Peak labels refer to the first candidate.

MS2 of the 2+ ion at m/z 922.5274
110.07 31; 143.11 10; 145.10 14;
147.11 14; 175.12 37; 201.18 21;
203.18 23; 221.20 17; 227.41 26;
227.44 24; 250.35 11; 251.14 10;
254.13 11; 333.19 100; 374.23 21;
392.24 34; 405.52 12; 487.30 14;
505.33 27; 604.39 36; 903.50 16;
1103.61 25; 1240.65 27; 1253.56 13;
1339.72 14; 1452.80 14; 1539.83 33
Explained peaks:
m/z 175.12: y1 +R
m/z 333.19: y3 +GT
m/z 903.50: y9
m/z 1103.61: y11 +TV
m/z 1240.65: y12 +H
m/z 1339.72: y13 +V
m/z 1452.80: y14 +L
m/z 392.24: b1 +(itraq8)-S
m/z 505.33: b2 +L
m/z 604.39: b3 +V
m/z 110.07: Imm-H
Potential peptides:
1) (itraq8)-SLVHTVSVAVVDGTR: secure
PTMs: an iTRAQ 8-plex tag on the N-terminus
Chemical formula: C73[13C]7H138N23[15N]O25
Calculated mass: 1843.0470 Da
Precursor error: -3.7 ppm
Explained intensity: 57%
Backbone bonds with an ion: 7 of 14
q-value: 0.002

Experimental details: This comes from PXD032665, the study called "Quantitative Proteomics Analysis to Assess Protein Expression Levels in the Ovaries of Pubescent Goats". The sample is from Capra hircus. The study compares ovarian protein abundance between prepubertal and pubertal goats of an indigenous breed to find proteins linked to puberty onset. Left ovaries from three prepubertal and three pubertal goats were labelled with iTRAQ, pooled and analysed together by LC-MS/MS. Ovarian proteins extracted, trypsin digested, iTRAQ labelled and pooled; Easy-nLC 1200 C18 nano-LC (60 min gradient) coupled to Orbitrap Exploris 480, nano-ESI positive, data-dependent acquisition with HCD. Sample details: strain: Anhui white goat; material: ovary; itraq mix: prepubertal and pubertal ovaries. The protein sample was treated with trypsin for digestion.